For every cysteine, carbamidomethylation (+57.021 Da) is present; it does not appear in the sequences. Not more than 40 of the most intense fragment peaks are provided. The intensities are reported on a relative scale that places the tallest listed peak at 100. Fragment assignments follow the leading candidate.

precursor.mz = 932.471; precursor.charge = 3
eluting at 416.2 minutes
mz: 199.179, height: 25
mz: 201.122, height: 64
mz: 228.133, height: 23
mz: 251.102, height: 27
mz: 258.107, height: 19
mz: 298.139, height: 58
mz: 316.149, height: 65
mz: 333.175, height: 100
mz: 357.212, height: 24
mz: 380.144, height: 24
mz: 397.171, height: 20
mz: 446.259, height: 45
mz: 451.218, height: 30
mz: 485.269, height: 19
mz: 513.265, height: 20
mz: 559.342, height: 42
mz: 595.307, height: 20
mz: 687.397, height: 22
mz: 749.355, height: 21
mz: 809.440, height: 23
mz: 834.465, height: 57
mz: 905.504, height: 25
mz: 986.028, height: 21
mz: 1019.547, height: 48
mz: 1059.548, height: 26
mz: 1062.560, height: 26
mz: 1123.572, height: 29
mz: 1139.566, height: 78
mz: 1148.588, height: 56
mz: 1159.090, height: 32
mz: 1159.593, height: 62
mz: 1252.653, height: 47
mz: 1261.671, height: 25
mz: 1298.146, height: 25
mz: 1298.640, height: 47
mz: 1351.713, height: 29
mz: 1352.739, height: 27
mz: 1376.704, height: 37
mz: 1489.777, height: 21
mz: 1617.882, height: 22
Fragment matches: {"y3": 333.175, "b3": 316.149, "b2": 201.122, "y20 2+ isotope": 1159.593, "b3-H2O": 298.139, "y7": 834.465, "y10": 1148.588, "y9": 1019.547, "y22 2+ isotope": 1298.640, "y4": 446.259, "y5": 559.342, "y12": 1376.704, "y20 2+": 1159.090, "y19 2+": 1123.572, "y22 2+": 1298.146, "y8": 905.504, "y11": 1261.671, "int. TDY": 380.144, "int. KLD": 357.212, "y14 2+": 809.440, "y14": 1617.882, "y6": 687.397, "y13": 1489.777, "y17-NH3 2+": 986.028, "int. EQ": 258.107}
Likeliest peptide: VTDYAEEQEIKLDIENAFQLIGEK [99%]
Modified residues: none
Monoisotopic mass: 2794.3913 Da
Bonds covered: 16 of 23
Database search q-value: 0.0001
Precursor neutral mass: 2794.391 Da
Residues the ladder does not order: V1-T2, E6-I10, G22-K24

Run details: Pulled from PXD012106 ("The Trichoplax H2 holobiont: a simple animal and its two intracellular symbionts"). In terms of species, the sample is from Trichoplax sp. H2. Sample details: material: whole animals. Cleaved with trypsin. Fragmentation by HCD; spectra measured on Q Exactive.